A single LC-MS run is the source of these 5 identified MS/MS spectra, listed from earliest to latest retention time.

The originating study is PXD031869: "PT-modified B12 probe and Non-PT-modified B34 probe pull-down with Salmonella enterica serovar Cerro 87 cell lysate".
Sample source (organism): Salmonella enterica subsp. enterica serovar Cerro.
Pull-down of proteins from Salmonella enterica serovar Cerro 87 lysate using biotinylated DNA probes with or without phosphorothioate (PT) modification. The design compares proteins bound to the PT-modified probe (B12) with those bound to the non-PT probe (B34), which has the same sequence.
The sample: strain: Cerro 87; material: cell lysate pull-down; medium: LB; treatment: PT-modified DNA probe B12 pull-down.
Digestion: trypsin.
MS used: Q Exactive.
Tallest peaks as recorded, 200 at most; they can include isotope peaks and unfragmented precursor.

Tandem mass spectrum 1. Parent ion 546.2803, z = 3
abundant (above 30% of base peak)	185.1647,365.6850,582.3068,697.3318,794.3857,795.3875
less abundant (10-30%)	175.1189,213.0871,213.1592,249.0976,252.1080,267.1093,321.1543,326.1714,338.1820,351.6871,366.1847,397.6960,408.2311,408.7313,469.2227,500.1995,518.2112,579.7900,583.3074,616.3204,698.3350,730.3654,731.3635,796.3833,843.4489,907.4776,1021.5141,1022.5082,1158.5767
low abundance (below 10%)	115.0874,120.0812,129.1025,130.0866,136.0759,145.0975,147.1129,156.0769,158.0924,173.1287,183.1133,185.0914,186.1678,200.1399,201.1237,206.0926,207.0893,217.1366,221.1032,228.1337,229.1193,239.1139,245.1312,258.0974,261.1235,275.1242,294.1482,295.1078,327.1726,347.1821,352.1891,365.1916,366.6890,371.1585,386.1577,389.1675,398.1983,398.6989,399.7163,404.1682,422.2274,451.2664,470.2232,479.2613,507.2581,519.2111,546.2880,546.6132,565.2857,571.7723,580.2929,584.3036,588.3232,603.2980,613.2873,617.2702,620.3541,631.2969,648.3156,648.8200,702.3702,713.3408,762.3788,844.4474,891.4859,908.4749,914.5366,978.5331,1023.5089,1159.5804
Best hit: LVEHHNLPDLMYR, probability 99%
Error: -0.0 ppm
Share of listed intensity explained: 80%
Bonds covered: 12 of 12
Matched peaks:
136.0759	imm Y
158.0924	y1-NH3
175.1189	y1
185.0914	int(PD-CO)
185.1647	a2
186.1678	a2 13C
200.1399	int(NL-CO)
201.1237	int(VE-CO)
213.0871	int(PD)
213.1592	b2
217.1366	int(LM-CO)
228.1337	int(NL)
229.1193	int(VE)
239.1139	int(EH-CO)
245.1312	int(LM)
249.0976	int(EH-H2O)
252.1080	int(HN)
267.1093	int(EH)
275.1242	int(HH)
321.1543	y2-NH3
326.1714	int(LPD)
327.1726	int(LPD) 13C
338.1820	y2
365.1916	int(HNL)
365.6850	b6^2
366.1847	b6^2 13C
366.6890	b6^2 13C2
386.1577	int(EHH-H2O)
389.1675	int(HHN)
397.6960	y6^2
398.1983	y6^2 13C
398.6989	y6^2 13C2
404.1682	int(EHH)
422.2274	b7^2
451.2664	a4
469.2227	y3
470.2232	y3 13C
479.2613	b4
518.2112	int(EHHN)
519.2111	int(EHHN) 13C
565.2857	y4-NH3
579.7900	y9^2
580.2929	y9^2 13C
582.3068	y4
583.3074	y4 13C
588.3232	a5
616.3204	b5
648.3156	y10^2
697.3318	y5
698.3350	y5 13C
702.3702	a6
713.3408	b6-NH3
730.3654	b6
731.3635	b6 13C
762.3788	y12^2
794.3857	y6
795.3875	y6 13C
843.4489	b7
844.4474	b7 13C
907.4776	y7
908.4749	y7 13C
1021.5141	y8
1158.5767	y9
1159.5804	y9 13C

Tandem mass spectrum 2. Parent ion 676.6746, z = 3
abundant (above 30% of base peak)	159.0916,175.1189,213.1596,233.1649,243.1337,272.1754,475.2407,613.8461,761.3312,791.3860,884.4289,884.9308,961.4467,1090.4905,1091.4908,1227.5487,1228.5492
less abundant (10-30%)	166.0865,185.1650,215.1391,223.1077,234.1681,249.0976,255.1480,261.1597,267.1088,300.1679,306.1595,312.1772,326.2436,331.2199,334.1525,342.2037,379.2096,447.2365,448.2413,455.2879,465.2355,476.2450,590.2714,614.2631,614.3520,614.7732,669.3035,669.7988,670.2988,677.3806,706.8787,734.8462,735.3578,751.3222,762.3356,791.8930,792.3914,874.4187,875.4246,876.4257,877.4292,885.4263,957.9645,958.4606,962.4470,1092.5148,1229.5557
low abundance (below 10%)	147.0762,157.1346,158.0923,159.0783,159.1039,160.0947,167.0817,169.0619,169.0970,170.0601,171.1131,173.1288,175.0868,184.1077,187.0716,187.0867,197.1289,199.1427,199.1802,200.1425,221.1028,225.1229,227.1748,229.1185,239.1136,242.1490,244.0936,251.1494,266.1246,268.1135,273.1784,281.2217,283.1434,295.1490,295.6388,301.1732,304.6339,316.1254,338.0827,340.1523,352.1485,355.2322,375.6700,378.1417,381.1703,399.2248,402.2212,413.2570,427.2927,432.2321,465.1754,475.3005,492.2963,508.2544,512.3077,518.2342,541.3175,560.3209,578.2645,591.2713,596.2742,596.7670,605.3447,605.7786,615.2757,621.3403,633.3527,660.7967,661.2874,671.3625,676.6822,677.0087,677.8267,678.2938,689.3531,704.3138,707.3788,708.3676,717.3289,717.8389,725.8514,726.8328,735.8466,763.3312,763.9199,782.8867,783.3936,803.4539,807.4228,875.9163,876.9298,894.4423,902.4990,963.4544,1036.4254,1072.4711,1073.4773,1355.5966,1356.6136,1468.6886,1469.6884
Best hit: LFWLLQHESLGNDYHR, probability 99%
Error: +0.3 ppm
Share of listed intensity explained: 64%
Bonds covered: 15 of 15
Matched peaks:
158.0923	y1-NH3
159.0916	imm W
160.0947	imm W 13C
171.1131	int(LG)
175.1189	y1
199.1802	int(LL-CO)
227.1748	int(LL)
233.1649	a2
234.1681	a2 13C
239.1136	int(HE-CO)
242.1490	int(LQ)
249.0976	int(HE-H2O)
261.1597	b2
266.1246	int(QH)
267.1088	int(HE)
268.1135	int(HE) 13C
272.1754	int(WL-CO)
273.1784	int(WL-CO) 13C
295.1490	y2-NH3
295.6388	y4^2
300.1679	int(WL)
301.1732	int(WL) 13C
306.1595	int(FW-CO)
312.1772	y2
334.1525	int(FW)
355.2322	int(LLQ)
379.2096	int(LQH)
381.1703	y6^2
413.2570	int(WLL)
447.2365	b3
448.2413	b3 13C
475.2407	y3
476.2450	y3 13C
508.2544	int(LQHE)
560.3209	b4
590.2714	y4
591.2713	y4 13C
669.3035	y11-H2O^2
669.7988	y11-NH3^2
670.2988	y11-NH3^2 13C
704.3138	y5
725.8514	y12-H2O^2
734.8462	y12^2
761.3312	y6
762.3356	y6 13C
791.3860	y13^2
791.8930	y13^2 13C
792.3914	y13^2 13C2
874.4187	y7
875.4246	y7 13C
876.4257	y7 13C2
877.4292	y7 13C3
884.4289	y14^2
884.9308	y14^2 13C
885.4263	y14^2 13C2
957.9645	y15^2
958.4606	y15^2 13C
961.4467	y8
962.4470	y8 13C
963.4544	y8 13C2
1072.4711	y9-H2O
1090.4905	y9
1091.4908	y9 13C
1227.5487	y10
1228.5492	y10 13C
1229.5557	y10 13C2
1355.5966	y11
1468.6886	y12
1469.6884	y12 13C

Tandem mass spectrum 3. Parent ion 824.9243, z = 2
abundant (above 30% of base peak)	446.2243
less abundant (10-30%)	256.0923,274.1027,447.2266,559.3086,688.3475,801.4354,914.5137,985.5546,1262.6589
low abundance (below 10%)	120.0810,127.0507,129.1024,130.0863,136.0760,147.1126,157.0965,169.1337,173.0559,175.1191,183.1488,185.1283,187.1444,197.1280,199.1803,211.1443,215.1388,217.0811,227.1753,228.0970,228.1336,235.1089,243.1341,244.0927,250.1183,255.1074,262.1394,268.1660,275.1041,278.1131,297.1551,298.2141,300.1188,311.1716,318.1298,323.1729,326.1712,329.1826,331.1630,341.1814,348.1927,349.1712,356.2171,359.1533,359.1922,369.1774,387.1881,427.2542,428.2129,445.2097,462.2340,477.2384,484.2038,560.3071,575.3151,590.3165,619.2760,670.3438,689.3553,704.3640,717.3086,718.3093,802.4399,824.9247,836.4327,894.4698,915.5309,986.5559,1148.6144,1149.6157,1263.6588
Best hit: GDTINYALLEIPSDK, probability 99%
Error: -0.9 ppm
Share of listed intensity explained: 87%
Bonds covered: 13 of 14
Matched peaks:
129.1024	y1-H2O
130.0863	y1-NH3
136.0760	imm Y
147.1126	y1
173.0559	b2
183.1488	int(IP-CO)
185.1283	int(AL)
187.1444	int(TI-CO)
197.1280	int(TI-H2O)
199.1803	int(LL-CO)
211.1443	int(IP)
215.1388	int(TI)
217.0811	int(DT)
227.1753	int(LL)
228.1336	int(IN)
235.1089	int(YA)
243.1341	int(LE)
250.1183	int(NY-CO)
256.0923	b3-H2O
262.1394	y2
274.1027	b3
275.1041	b3 13C
278.1131	int(NY)
298.2141	int(ALL)
300.1188	int(PSD)
311.1716	int(TIN-H2O)
329.1826	int(TIN)
331.1630	y3-H2O
348.1927	int(YAL)
349.1712	y3
356.2171	int(LLE)
359.1922	a4
369.1774	b4-H2O
387.1881	b4
427.2542	int(ALLE)
428.2129	y4-H2O
446.2243	y4
447.2266	y4 13C
462.2340	int(INYA)
484.2038	b5-NH3
559.3086	y5
560.3071	y5 13C
670.3438	y6-H2O
688.3475	y6
689.3553	y6 13C
718.3093	b7-NH3
801.4354	y7
802.4399	y7 13C
824.9247	p^2
914.5137	y8
985.5546	y9
986.5559	y9 13C
1148.6144	y10
1149.6157	y10 13C
1262.6589	y11
1263.6588	y11 13C

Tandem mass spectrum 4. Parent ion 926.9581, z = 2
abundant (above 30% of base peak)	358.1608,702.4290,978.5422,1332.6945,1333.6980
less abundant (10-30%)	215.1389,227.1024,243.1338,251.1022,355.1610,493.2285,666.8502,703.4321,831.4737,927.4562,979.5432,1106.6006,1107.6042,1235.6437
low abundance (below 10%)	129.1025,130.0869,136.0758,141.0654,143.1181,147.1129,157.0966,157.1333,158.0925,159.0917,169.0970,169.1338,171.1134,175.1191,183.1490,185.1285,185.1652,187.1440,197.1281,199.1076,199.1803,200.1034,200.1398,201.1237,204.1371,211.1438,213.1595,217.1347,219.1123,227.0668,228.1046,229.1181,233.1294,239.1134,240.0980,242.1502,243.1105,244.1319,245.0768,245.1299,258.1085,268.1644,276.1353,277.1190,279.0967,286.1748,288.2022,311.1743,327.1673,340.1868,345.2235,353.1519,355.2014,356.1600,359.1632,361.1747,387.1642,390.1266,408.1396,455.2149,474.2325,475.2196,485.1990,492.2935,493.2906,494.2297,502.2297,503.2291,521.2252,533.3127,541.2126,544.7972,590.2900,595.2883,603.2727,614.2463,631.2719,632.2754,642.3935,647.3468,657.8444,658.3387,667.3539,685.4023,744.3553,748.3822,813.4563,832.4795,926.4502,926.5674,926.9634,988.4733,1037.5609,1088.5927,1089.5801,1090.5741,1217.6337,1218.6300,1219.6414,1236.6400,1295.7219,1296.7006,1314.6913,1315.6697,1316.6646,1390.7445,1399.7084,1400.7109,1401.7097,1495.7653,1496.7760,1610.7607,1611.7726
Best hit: LEDYPEQFEPLFGLR, probability 99%
Error: -1.4 ppm
Share of listed intensity explained: 86%
Bonds covered: 12 of 14
Matched peaks:
136.0758	imm Y
143.1181	int(GL-CO)
158.0925	y1-NH3
171.1134	int(GL)
175.1191	y1
183.1490	int(PL-CO)
199.1076	int(PE-CO)
211.1438	int(PL)
215.1389	a2
227.0668	int(ED-H2O)
227.1024	int(PE)
228.1046	int(PE) 13C
240.0980	int(EQ-H2O)
243.1338	b2
245.0768	int(ED)
251.1022	int(DY-CO)
258.1085	int(EQ)
276.1353	int(QF)
277.1190	int(FE)
279.0967	int(DY)
288.2022	y2
340.1868	int(EPL)
345.2235	y3
355.1610	int(PEQ)
358.1608	b3
359.1632	b3 13C
390.1266	int(EDY-H2O)
408.1396	int(EDY)
492.2935	y4
493.2285	a4
494.2297	a4 13C
502.2297	int(PEQF)
503.2291	int(PEQF) 13C
521.2252	b4
544.7972	y9-H2O^2
631.2719	int(PEQFE)
632.2754	int(PEQFE) 13C
657.8444	y11-H2O^2
658.3387	y11-NH3^2
666.8502	y11^2
667.3539	y11^2 13C
685.4023	y6-NH3
702.4290	y6
703.4321	y6 13C
748.3822	y12^2
813.4563	y7-H2O
831.4737	y7
832.4795	y7 13C
926.9634	p^2
978.5422	y8
979.5432	y8 13C
1088.5927	y9-H2O
1089.5801	y9-NH3
1090.5741	y9-NH3 13C
1106.6006	y9
1107.6042	y9 13C
1217.6337	y10-H2O
1218.6300	y10-H2O 13C
1219.6414	y10-H2O 13C2
1235.6437	y10
1236.6400	y10 13C
1314.6913	y11-H2O
1315.6697	y11-NH3
1316.6646	y11-NH3 13C
1332.6945	y11
1333.6980	y11 13C
1495.7653	y12
1496.7760	y12 13C

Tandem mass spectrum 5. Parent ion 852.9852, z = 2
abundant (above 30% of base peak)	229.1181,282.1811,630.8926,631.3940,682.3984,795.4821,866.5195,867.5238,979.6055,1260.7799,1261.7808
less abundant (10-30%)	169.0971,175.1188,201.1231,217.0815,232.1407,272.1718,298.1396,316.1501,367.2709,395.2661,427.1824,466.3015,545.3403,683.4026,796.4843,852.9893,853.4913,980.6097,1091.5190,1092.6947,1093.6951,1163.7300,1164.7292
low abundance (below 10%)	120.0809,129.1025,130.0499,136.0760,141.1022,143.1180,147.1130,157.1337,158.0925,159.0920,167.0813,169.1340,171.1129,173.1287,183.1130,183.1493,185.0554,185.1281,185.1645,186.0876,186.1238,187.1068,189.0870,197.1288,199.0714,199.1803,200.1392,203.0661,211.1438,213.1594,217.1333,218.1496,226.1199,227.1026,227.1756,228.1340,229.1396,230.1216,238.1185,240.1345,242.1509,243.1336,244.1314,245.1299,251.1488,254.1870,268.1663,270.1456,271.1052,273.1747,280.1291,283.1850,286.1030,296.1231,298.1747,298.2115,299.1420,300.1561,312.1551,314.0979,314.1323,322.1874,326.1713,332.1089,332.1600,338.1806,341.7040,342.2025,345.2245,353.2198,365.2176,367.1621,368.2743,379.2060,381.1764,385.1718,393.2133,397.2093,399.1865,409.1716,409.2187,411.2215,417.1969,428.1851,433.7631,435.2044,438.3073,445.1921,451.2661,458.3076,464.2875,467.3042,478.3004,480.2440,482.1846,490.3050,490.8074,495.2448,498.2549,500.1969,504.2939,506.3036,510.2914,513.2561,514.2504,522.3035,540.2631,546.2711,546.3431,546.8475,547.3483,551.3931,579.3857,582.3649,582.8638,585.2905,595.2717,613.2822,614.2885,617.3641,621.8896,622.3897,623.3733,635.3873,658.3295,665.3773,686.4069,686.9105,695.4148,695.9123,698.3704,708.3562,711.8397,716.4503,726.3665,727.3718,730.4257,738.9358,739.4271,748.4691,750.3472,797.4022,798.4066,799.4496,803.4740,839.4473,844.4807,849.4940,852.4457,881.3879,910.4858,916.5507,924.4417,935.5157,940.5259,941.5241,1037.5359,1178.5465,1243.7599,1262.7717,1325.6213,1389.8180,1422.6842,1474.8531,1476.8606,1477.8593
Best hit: LDSEPALIALHSLLGR, probability 99%
Error: -0.7 ppm
Share of listed intensity explained: 80%
Bonds covered: 14 of 15
Matched peaks:
141.1022	int(PA-CO)
143.1180	int(LG-CO)
157.1337	int(AL-CO)
158.0925	y1-NH3
169.0971	int(PA)
171.1129	int(LG)
175.1188	y1
185.0554	int(DS-H2O)
185.1281	int(AL)
189.0870	int(SE-CO)
199.0714	int(SE-H2O)
199.1803	int(LI-CO)
201.1231	a2
203.0661	int(DS)
217.0815	int(SE)
227.1026	int(EP)
227.1756	int(LI)
229.1181	b2
230.1216	b2 13C
232.1407	y2
251.1488	int(LH)
282.1811	int(PAL)
283.1850	int(PAL) 13C
296.1231	int(SEP-H2O)
298.1396	b3-H2O
298.2115	int(ALI)
299.1420	b3-H2O 13C
314.0979	int(DSE-H2O)
314.1323	int(SEP)
316.1501	b3
322.1874	int(ALH)
332.1089	int(DSE)
338.1806	int(LHS)
345.2245	y3
385.1718	int(SEPA)
395.2661	int(PALI)
409.2187	int(ALHS)
411.2215	int(EPAL)
417.1969	a4
427.1824	b4-H2O
428.1851	b4-H2O 13C
433.7631	y8^2
445.1921	b4
451.2661	int(LHSL)
458.3076	y4
466.3015	int(PALIA)
467.3042	int(PALIA) 13C
490.3050	y9^2
490.8074	y9^2 13C
545.3403	y5
546.3431	y5 13C
546.8475	y10^2
547.3483	y10^2 13C
579.3857	int(PALIAL)
582.3649	y11^2
582.8638	y11^2 13C
585.2905	a6
595.2717	b6-H2O
613.2822	b6
614.2885	b6 13C
621.8896	y12-H2O^2
622.3897	y12-H2O^2 13C
630.8926	y12^2
631.3940	y12^2 13C
665.3773	y6-NH3
682.3984	y6
683.4026	y6 13C
686.4069	y13-H2O^2
686.9105	y13-H2O^2 13C
695.4148	y13^2
695.9123	y13^2 13C
698.3704	a7
708.3562	b7-H2O
726.3665	b7
727.3718	b7 13C
738.9358	y14^2
795.4821	y7
796.4843	y7 13C
839.4473	b8
849.4940	y8-NH3
852.9893	p^2
853.4913	p^2 13C
866.5195	y8
867.5238	y8 13C
910.4858	b9
979.6055	y9
980.6097	y9 13C
1092.6947	y10
1093.6951	y10 13C
1163.7300	y11
1164.7292	y11 13C
1243.7599	y12-NH3
1260.7799	y12
1261.7808	y12 13C
1389.8180	y13
1476.8606	y14
1477.8593	y14 13C